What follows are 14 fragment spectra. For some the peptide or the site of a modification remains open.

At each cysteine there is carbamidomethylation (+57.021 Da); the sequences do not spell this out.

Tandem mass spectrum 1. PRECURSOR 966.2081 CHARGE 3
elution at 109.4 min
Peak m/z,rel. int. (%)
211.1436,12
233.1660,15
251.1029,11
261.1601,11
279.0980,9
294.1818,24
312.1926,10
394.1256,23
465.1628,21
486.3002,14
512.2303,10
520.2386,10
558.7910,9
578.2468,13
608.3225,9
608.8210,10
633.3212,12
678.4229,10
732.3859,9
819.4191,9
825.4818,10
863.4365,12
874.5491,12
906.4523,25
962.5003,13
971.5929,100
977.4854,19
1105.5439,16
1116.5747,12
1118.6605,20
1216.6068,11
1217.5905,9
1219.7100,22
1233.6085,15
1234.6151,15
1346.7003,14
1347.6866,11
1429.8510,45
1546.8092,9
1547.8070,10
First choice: FLTADMALVATVYAPITFPPASVLLFK
Confidence: 90%
Peaks accounted for:
211.1436  internal PI
233.1660  a2
261.1601  b2
294.1818  y2
312.1926  internal PIT
486.3002  y9²⁺
863.4365  b8
874.5491  y8
962.5003  b9
971.5929  y9
1116.5747  b11-H2O
1118.6605  y10
1219.7100  y11
1429.8510  y13
1546.8092  b15-H2O
1547.8070  b15-H2O+i

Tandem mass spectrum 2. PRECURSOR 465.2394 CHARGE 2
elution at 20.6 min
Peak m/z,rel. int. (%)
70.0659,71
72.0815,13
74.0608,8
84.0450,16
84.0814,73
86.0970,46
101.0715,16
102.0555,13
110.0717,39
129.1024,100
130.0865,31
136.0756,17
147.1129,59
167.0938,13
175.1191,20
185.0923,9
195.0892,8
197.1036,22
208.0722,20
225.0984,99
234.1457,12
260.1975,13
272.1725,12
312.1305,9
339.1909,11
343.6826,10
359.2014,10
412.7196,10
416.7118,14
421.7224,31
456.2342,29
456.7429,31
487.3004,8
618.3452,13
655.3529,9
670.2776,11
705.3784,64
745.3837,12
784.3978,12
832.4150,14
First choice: SHSTEQLK
Confidence: 99%
Peaks accounted for:
74.0608  imm(T)
84.0450  imm(E-H2O)
84.0814  imm(K-NH3)
86.0970  imm(L/I)
101.0715  imm(Q)
102.0555  imm(E)
110.0717  imm(H)
129.1024  y1-H2O
130.0865  y1-NH3
147.1129  y1
197.1036  a2
225.0984  b2
260.1975  y2
312.1305  b3
412.7196  y7-H2O²⁺
421.7224  y7²⁺
456.2342  parent-H2O²⁺
618.3452  y5
670.2776  b6
705.3784  y6

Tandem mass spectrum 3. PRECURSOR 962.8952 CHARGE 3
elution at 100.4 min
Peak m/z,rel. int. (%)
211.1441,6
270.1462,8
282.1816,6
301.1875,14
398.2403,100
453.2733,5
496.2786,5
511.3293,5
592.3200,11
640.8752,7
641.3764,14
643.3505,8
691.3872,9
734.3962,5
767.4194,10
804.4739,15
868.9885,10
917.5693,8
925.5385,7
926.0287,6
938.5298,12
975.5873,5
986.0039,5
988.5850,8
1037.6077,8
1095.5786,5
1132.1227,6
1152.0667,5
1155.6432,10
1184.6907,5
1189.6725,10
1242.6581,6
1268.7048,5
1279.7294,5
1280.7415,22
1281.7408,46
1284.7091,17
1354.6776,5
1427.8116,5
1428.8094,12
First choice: VKLTEVKDELEPLLELVEQGIIPPGK
Confidence: 90%
Peaks accounted for:
211.1441  b2-NH3
301.1875  y3
398.2403  y4
453.2733  internal LEPL
511.3293  y5
691.3872  b12²⁺
804.4739  b14²⁺
868.9885  b15²⁺
925.5385  b16²⁺
938.5298  y9
1037.6077  y10
1132.1227  b20²⁺
1155.6432  b10
1279.7294  y12
1284.7091  b11

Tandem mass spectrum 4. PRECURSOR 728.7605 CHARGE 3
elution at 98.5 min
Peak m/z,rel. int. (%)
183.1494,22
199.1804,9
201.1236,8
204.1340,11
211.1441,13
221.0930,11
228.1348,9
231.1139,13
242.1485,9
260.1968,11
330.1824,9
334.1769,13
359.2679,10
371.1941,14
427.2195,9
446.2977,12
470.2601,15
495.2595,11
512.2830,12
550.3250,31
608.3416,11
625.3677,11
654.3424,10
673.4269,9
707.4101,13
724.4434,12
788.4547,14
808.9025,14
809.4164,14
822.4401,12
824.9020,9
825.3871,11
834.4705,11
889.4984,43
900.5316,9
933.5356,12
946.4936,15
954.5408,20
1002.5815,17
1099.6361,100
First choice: LNGQVLVFTLPLTDQVSVIK
Confidence: 99%
Peaks accounted for:
183.1494  internal LP-CO
211.1441  internal LP
228.1348  b2
260.1968  y2
359.2679  y3
427.2195  internal PLTD
446.2977  y4
495.2595  b5-NH3
512.2830  b5
550.3250  y10²⁺
608.3416  b6-NH3
625.3677  b6
654.3424  internal PLTDQV
673.4269  y6
707.4101  b7-NH3
724.4434  b7
788.4547  y7
889.4984  y8
954.5408  b9-H2O
1002.5815  y9
1099.6361  y10

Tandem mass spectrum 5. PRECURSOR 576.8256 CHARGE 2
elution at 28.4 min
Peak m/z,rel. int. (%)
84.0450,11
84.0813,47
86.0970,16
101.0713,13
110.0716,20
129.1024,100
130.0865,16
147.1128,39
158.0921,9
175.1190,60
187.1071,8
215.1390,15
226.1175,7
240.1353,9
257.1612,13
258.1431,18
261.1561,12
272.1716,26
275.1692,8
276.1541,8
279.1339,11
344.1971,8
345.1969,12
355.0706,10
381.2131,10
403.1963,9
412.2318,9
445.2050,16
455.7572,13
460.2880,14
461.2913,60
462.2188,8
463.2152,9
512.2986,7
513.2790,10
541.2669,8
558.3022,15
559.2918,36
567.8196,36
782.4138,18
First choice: ELKEQLHQK
Confidence: 99%
Peaks accounted for:
84.0450  imm(E-H2O)
84.0813  imm(K-NH3)
86.0970  imm(L/I)
101.0713  imm(Q)
110.0716  imm(H)
129.1024  y1-H2O
130.0865  y1-NH3
147.1128  y1
215.1390  a2
257.1612  y2-H2O
258.1431  y2-NH3
275.1692  y2
412.2318  y3
455.7572  y7²⁺
512.2986  y8²⁺
567.8196  parent-H2O²⁺
782.4138  y6

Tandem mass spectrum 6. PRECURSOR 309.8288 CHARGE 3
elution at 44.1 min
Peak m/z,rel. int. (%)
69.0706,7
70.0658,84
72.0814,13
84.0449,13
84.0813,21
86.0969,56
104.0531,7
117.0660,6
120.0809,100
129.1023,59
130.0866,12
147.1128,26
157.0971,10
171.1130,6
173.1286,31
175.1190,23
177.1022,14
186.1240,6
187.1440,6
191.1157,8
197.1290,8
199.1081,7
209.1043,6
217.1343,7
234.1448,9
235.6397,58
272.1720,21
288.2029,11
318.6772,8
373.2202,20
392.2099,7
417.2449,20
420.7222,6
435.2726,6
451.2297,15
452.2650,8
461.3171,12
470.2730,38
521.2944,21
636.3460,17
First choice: SGFGKFER
Confidence: 99%
Peaks accounted for:
84.0449  imm(E-H2O)
84.0813  imm(K-NH3)
117.0660  a2
120.0809  imm(F)
175.1190  y1
318.6772  y5²⁺
392.2099  y6²⁺
420.7222  y7²⁺
451.2297  y3
636.3460  y5

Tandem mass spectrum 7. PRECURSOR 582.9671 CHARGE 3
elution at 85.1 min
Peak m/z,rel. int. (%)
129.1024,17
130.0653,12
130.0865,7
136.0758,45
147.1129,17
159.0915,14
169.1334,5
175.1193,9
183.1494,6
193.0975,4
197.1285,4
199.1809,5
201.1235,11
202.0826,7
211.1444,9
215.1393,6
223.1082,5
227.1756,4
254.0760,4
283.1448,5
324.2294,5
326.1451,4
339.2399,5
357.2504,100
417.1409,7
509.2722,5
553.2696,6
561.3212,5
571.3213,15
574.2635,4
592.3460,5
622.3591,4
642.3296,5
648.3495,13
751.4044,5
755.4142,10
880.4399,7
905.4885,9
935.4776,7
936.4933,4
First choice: VSWSGEPVGSISWSIR
Confidence: 90%
Peaks accounted for:
159.0915  imm(W)
175.1193  y1
561.3212  y4
648.3495  y5
905.4885  y8

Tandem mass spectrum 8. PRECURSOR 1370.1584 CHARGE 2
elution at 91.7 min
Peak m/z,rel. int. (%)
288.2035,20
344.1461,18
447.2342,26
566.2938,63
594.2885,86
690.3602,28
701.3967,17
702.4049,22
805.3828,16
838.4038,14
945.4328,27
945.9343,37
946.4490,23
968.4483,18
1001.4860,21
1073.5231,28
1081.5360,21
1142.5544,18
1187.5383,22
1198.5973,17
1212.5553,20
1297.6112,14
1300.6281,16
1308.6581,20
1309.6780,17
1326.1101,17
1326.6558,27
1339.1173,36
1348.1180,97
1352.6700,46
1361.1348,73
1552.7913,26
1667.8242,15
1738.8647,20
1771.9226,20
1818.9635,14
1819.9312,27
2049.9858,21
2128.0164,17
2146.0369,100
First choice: LDDIHPFYADLMNILYDKDHYK
Confidence: 99%
Peaks accounted for:
344.1461  b3
447.2342  y3
566.2938  a5
594.2885  b5
690.3602  y5
805.3828  y6
838.4038  b7
968.4483  y7
1001.4860  b8
1073.5231  y17²⁺
1081.5360  y8
1187.5383  b10
1198.5973  y19²⁺
1300.6281  b11
1308.6581  y10
1552.7913  y12
1667.8242  y13
1738.8647  y14
2049.9858  b17
2128.0164  y17-H2O
2146.0369  y17

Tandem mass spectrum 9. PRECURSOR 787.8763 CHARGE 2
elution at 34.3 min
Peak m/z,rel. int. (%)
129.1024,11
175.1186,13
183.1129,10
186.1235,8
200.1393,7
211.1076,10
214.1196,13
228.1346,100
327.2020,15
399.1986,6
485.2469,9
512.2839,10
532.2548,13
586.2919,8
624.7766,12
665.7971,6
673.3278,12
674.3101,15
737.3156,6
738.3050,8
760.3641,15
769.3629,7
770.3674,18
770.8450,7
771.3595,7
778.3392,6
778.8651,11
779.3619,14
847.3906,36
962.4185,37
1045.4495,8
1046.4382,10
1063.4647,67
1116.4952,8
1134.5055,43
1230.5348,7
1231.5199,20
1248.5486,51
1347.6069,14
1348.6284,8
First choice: LNVNATDSSSTSNHK
Confidence: 99%
Peaks accounted for:
129.1024  y1-H2O
186.1235  internal NV-CO
200.1393  a2
211.1076  b2-NH3
214.1196  internal NV
228.1346  b2
327.2020  b3
399.1986  internal NVNA
485.2469  y4
512.2839  b5
586.2919  y5
624.7766  y12²⁺
665.7971  y13-NH3²⁺
673.3278  y6
674.3101  y13²⁺
760.3641  y7
778.8651  parent-H2O²⁺
779.3619  parent-NH3²⁺
847.3906  y8
962.4185  y9
1045.4495  y10-H2O
1046.4382  y10-NH3
1063.4647  y10
1116.4952  y11-H2O
1134.5055  y11
1230.5348  y12-H2O
1231.5199  y12-NH3
1248.5486  y12
1347.6069  y13

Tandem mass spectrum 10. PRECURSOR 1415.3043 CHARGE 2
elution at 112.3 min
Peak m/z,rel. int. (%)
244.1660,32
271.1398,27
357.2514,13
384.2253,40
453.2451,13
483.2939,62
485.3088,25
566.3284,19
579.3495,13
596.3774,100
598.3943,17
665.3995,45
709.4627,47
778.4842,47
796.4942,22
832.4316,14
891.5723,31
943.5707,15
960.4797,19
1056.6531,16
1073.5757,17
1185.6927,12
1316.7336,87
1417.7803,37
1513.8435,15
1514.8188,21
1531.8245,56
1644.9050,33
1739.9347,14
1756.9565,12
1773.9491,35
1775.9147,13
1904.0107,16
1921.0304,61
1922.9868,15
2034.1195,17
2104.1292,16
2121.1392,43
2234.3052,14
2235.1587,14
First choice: AAQIVLISLFELNTPEFTMLLGALPK
Confidence: 99%
Peaks accounted for:
244.1660  y2
271.1398  b3
357.2514  y3
384.2253  b4
483.2939  b5
485.3088  y5
579.3495  b6-NH3
596.3774  b6
598.3943  y6
709.4627  b7
778.4842  b8-H2O
796.4942  b8
891.5723  b9-H2O
943.5707  y9
1056.6531  b10
1185.6927  b11
1316.7336  y12
1417.7803  y13
1531.8245  y14
1644.9050  y15
1773.9491  y16
1921.0304  y17
2034.1195  y18
2121.1392  y19

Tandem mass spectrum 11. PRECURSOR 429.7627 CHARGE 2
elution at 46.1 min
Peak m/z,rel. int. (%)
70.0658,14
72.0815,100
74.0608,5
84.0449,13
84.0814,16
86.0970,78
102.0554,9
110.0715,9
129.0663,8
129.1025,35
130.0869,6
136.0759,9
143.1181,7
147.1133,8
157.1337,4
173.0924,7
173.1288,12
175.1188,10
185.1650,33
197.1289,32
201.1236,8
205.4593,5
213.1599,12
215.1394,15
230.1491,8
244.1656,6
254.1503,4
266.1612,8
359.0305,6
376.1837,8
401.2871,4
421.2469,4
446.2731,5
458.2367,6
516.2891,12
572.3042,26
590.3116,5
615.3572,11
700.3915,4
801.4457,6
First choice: TAERLLR
Confidence: 70%
Peaks accounted for:
74.0608  a1
84.0449  imm(E-H2O)
86.0970  imm(L/I)
102.0554  imm(E)
173.0924  b2
175.1188  y1
401.2871  y3
421.2469  parent-NH3²⁺
458.2367  b4

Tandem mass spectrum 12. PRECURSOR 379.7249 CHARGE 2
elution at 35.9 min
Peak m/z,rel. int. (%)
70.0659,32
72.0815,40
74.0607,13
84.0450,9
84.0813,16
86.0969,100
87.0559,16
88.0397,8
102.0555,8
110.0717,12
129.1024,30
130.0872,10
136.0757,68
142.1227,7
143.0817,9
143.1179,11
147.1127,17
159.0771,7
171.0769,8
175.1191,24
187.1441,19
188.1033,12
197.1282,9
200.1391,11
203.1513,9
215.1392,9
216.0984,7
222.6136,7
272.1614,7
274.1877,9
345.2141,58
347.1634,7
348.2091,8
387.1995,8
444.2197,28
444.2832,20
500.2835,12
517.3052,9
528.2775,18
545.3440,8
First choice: NTVVPTK
Confidence: 95%
Peaks accounted for:
70.0659  imm(P)
72.0815  imm(V)
74.0607  imm(T)
84.0813  imm(K-NH3)
87.0559  a1
129.1024  y1-H2O
130.0872  y1-NH3
147.1127  y1
188.1033  a2
216.0984  b2
345.2141  y3
444.2832  y4

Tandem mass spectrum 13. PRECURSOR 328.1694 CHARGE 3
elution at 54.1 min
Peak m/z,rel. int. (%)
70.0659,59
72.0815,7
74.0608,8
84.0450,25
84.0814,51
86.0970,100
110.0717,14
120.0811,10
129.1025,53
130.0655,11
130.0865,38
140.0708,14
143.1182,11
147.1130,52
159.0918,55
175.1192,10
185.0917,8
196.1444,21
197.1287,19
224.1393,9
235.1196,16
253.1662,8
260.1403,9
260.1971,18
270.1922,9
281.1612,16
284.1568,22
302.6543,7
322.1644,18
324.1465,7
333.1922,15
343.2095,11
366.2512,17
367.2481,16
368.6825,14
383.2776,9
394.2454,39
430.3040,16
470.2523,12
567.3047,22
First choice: QTWPHWK
Confidence: 99%
Peaks accounted for:
70.0659  imm(P)
74.0608  y1²⁺
84.0450  imm(Q-NH3)
84.0814  imm(K-NH3)
110.0717  imm(H)
129.1025  y1-H2O
130.0865  y1-NH3
147.1130  y1
159.0918  imm(W)
284.1568  y4²⁺
322.1644  parent-H2O³⁺
333.1922  y2
368.6825  y5-NH3²⁺
470.2523  y3
567.3047  y4

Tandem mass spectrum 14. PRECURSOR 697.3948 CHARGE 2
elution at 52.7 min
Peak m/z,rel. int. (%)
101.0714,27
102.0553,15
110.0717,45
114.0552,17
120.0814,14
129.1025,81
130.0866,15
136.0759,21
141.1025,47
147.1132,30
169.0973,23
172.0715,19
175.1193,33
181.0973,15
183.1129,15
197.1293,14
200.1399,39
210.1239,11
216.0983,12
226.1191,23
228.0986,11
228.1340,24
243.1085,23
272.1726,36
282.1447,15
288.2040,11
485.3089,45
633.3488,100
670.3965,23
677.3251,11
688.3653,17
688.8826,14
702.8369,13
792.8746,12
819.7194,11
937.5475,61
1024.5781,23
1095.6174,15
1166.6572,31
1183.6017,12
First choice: QVAASPAVGQPLQK
Confidence: 99%
Peaks accounted for:
101.0714  a1
129.1025  y1-H2O
130.0866  y1-NH3
147.1132  y1
200.1399  a2
210.1239  b2-H2O
228.1340  b2
282.1447  b3-NH3
485.3089  y4
688.8826  parent-NH3²⁺
937.5475  y9
1024.5781  y10
1095.6174  y11
1166.6572  y12

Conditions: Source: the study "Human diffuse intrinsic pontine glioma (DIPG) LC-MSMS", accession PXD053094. The sample analysed here came from Homo sapiens. The study examines how H3.3K27M oncohistones drive CREB5/ID1 expression to sustain stem-like states in diffuse intrinsic pontine glioma cells, and how CREB5 cooperates with BRG1. Flag-tag immunoprecipitation coupled with mass spectrometry was used to identify interaction partners of a Flag-tagged bait, compared with an empty-vector control. Experimental condition: material: anti-Flag immunoprecipitate from whole-cell lysate; extract: Flag affinity pull-down, SDS-PAGE gel bands. Proteins were cut into peptides with trypsin. MS instrument: Q Exactive HF | fragmentation: HCD.